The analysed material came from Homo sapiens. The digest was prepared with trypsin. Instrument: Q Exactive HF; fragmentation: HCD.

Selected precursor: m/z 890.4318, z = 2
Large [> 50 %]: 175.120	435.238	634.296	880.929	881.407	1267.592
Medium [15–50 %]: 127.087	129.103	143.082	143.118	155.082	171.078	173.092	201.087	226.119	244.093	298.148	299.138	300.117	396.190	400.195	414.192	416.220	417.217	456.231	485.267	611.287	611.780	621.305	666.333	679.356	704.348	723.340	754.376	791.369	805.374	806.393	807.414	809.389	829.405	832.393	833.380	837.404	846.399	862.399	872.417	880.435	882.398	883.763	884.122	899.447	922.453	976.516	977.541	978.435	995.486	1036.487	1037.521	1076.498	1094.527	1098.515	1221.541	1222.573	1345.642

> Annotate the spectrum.
a2 at 143.12, y1 at 175.12, GGE internal at 244.09, b5-18 at 396.19, b5 at 414.19, y3 at 435.24, y11^2 at 634.30, y6 at 704.35, b9 at 754.38, y15^2 at 805.37, y7 at 832.39, precursor-18^2 at 881.41, b11 at 1076.50, y11 at 1267.59

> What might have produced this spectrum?
GLGGEVPGSH(cam)QGPDPYR
Assignment confidence: 85%